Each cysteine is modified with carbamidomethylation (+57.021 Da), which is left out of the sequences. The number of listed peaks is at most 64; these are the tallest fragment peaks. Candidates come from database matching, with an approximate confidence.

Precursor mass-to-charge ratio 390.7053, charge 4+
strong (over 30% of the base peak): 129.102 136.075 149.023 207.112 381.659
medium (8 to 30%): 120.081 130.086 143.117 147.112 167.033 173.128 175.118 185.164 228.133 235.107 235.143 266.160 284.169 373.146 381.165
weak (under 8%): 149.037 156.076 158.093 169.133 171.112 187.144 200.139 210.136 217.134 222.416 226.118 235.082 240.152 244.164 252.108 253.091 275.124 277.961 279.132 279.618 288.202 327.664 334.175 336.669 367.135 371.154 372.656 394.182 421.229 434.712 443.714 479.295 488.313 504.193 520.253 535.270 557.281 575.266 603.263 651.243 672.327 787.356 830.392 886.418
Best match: AYVIGGLVDHNHHK
Assignment confidence: confident
Intensity explained: 56%
Bond coverage: 10 of 13
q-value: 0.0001
Protein match: tRNA methyltransferase 10 homolog A (Trmt10a, A0A0R4J205)
Position in protein: 201-214
Neutral mass: 1558.792 Da
Order not shown by the fragments: A1-Y2, G5-L7
Fragment assignments: y1-18 at 129.10; y1-17 at 130.09; immonium Y at 136.08; IG-28 internal at 143.12; y1 at 147.11; IG internal at 171.11; a2 at 207.11; IGG internal at 228.13; b2 at 235.11; HN internal at 252.11; DH internal at 253.09; y2-18 at 266.16; HH internal at 275.12; y2 at 284.17; b3 at 334.18; y5^2 at 336.67; DHN internal at 367.14; y6^2 at 394.18; y3 at 421.23; y7-18^2 at 434.71; y7^2 at 443.71; DHNH internal at 504.19; y9-17^2 at 520.25; y4 at 535.27; y10^2 at 557.28; y5 at 672.33; y6 at 787.36; y7 at 886.42

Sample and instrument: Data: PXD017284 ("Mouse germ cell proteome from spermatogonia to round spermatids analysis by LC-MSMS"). The material is from Mus musculus. Experimental condition: material: male germ cells; fraction: fraction 3. Cleavage enzyme: trypsin. Fragmentation was carried out by HCD, with Q Exactive HF as the instrument.